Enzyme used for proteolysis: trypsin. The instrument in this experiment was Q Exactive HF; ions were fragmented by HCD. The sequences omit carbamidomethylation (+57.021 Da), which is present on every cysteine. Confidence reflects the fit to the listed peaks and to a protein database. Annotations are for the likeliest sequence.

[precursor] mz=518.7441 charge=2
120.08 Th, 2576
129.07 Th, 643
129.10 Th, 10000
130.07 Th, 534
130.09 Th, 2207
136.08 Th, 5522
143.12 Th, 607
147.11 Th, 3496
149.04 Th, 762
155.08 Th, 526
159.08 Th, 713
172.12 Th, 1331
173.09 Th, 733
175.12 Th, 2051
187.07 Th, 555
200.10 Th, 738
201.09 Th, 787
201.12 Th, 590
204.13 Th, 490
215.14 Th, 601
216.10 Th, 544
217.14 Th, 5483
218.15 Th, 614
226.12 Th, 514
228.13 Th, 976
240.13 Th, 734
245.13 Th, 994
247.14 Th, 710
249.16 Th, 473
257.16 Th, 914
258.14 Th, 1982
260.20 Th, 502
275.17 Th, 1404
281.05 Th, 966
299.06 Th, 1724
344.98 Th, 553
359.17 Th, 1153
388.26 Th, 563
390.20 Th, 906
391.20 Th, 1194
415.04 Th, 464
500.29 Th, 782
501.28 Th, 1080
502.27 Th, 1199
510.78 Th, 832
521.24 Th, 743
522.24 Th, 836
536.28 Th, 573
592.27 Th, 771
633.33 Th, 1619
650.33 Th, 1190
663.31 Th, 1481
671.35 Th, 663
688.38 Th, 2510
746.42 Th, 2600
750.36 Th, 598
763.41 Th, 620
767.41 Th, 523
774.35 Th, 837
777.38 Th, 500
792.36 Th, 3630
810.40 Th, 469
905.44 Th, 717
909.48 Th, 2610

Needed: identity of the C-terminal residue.
Lysine [K].

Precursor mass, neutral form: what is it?
1035.474 Da, where the mass equals 2 times (m/z − 1.00728).

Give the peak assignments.
y1-H2O+ (129.10) | y1-NH3+ (130.09) | y1+ (147.11) | a2+ (217.14) | b2+ (245.13) | y2-H2O+ (258.14) | y4+ (390.20) | y5+ (521.24) | y6+ (592.27) | y7+ (663.31) | y8-H2O+ (774.35) | y8+ (792.36) | y9+ (905.44)

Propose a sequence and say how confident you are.
MIEAAMGGEK (99%)

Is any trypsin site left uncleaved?
Zero missed sites.

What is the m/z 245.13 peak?
m/z 245.13 is due to b2+, that is, the first 2 residues (MI), charge 1+.